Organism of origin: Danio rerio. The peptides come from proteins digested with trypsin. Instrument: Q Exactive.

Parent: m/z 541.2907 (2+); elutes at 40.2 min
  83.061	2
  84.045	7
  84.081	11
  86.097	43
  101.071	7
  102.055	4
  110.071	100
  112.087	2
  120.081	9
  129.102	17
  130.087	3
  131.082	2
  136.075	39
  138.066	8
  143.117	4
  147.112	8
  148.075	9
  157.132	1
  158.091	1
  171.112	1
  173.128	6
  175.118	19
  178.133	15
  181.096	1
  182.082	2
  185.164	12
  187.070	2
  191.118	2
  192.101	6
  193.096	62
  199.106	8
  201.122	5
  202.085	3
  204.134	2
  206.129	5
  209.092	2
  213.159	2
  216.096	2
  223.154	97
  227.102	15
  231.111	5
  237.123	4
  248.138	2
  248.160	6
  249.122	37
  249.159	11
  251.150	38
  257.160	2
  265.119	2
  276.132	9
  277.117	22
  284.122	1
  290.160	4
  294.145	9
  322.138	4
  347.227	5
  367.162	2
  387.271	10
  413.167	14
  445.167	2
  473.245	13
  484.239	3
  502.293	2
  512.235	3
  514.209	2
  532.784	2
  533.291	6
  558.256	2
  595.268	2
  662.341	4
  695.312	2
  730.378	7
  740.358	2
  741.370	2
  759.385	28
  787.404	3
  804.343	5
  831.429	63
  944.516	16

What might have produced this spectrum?
HITNNDIVR
Assignment confidence: very high

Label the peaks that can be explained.
imm L/I at 86.10, imm H at 110.07, imm R-17 at 112.09, y1-17 at 158.09, y1 at 175.12, int. IV-28 at 185.16, int. IV at 213.16, int. TN at 216.10, a2 at 223.15, b2 at 251.15, y2-17 at 257.16, y3 at 387.27, int. TNND at 445.17, y4 at 502.29, p-17^2 at 532.78, b6 at 695.31, y6 at 730.38, y7 at 831.43, y8 at 944.52

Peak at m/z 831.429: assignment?
That peak, m/z 831.429, is y7: the last 7 residues (TNNDIVR), charge 1+.